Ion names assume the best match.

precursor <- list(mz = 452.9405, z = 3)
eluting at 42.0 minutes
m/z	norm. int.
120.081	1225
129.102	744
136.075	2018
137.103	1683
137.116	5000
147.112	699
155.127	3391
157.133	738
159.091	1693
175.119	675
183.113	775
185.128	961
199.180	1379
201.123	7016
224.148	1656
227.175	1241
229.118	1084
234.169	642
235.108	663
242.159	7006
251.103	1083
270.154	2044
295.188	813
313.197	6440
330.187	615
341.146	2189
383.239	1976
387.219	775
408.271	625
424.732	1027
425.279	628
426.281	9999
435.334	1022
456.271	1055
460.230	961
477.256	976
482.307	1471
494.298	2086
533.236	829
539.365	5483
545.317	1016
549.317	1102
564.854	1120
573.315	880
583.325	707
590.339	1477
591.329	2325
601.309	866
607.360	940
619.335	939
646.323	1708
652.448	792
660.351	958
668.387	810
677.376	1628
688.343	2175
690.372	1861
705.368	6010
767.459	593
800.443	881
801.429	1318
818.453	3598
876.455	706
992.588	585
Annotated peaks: 155.127 [y_1], 242.159 [y_2], 313.197 [y_3], 426.281 [y_4], 539.365 [y_5], 652.448 [y_6], 992.588 [y_9], 564.854 [y_10++], 229.118 [b_2], 591.329 [b_5], 705.368 [b_6], 818.453 [b_7], 137.116 [y_1-H2O], 224.148 [y_2-H2O], 295.188 [y_3-H2O], 408.271 [y_4-H2O], 573.315 [b_5-H2O], 688.343 [b_6-NH3], 800.443 [b_7-H2O], 801.429 [b_7-NH3], 201.123 [a_2], 677.376 [a_6], 157.133 [LA-CO internal], 185.128 [LA internal], 199.180 [LL-CO internal], 227.175 [LL internal], 234.169 [K(+8.01)P internal], 341.146 [PEN internal], 477.256 [K(+8.01)PEN internal]
Possible peptides:
* DLK(+8.01)PENLLLASK(+8.01) (0.99)
Modifications: a heavy SILAC label on K3 and a heavy SILAC label on K12
Formula: C48[13C]12H105N11[15N]4O19
Error: +0.1 ppm
Share of listed intensity explained: 66%
Cleavages seen: 9 of 11
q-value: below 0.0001
Residues whose order the peaks leave open: D1-L2, P4-E5

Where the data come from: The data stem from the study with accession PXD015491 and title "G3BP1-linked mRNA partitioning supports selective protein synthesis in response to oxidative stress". The sample originates from Homo sapiens. Sample conditions: strain: PC-3; material: cells; extract: streptavidin pull-down of APEX-biotinylated proteins; silac mix: light empty-vector APEX control and heavy APEX-G3BP1. Protease: trypsin. Note that the data were acquired on Orbitrap Fusion Lumos with HCD fragmentation.